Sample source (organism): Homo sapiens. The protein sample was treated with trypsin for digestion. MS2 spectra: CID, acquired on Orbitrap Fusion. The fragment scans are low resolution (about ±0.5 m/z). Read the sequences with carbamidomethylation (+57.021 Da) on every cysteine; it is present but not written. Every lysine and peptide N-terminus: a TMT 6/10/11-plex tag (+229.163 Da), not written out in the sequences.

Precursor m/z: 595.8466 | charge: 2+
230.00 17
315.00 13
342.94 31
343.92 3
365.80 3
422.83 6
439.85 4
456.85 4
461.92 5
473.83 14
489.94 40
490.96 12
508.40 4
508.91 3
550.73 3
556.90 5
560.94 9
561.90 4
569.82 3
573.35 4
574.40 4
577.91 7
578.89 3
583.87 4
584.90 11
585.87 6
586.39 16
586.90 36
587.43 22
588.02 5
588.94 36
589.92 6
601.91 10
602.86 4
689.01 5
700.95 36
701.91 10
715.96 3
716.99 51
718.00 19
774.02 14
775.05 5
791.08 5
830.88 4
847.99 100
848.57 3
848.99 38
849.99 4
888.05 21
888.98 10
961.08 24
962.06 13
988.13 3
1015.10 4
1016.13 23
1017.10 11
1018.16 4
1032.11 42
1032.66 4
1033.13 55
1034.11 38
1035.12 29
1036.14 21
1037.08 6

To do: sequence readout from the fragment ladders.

With a charge of 2+, the precursor at m/z 595.8466 amounts to 1189.679 Da as a neutral molecule.

y series, C-terminal end first, starting from the mass of water plus a proton (19.018):
y ion 473.83: +454.81 = a gap, left open
y ion 601.91: +128.08 = Q
y ion 700.95: +99.04 = V
y ion 847.99: +147.04 = F
Spacing between the final y ion and MH+: 342.70 = L/I with the terminal +229.16

b ions, from the N-terminus, starting at a proton (1.007):
b1 342.94: +341.93 = L/I with the terminal +229.16
b2 489.94: +147.00 = F
b3 588.94: +99.00 = V
b4 716.99: +128.05 = Q
b5 774.02: +57.03 = G
b6 888.05: +114.03 = N
b7 1016.13: +128.08 = Q
The last b ion falls 156.55 short of MH+ minus water, which corresponds to R

So the match is LFVQGNQR, and its mass works out to 1189.677 Da. Telling L from I takes more than these masses.

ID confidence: 0.99
Fragment assignments: 847.99 = y7, 716.99 = b4, 489.94 = b2, 700.95 = y6, 588.94 = b3, 586.90 = precursor-H2O++, 342.94 = b1, 1016.13 = b7, 587.43 = precursor-NH3++, 888.05 = b6, 718.00 = b4 iso1, 774.02 = b5, 473.83 = y4, 315.00 = a1, 490.96 = b2 iso1, 1017.10 = b7 iso1, 584.90 = y5-NH3, 601.91 = y5, 701.91 = y6 iso1, 888.98 = b6 iso1, 560.94 = a3, 589.92 = b3 iso1, 461.92 = a2, 689.01 = a4, 775.05 = b5 iso1, 456.85 = y4-NH3, 583.87 = y5-H2O, 602.86 = y5 iso1, 988.13 = a7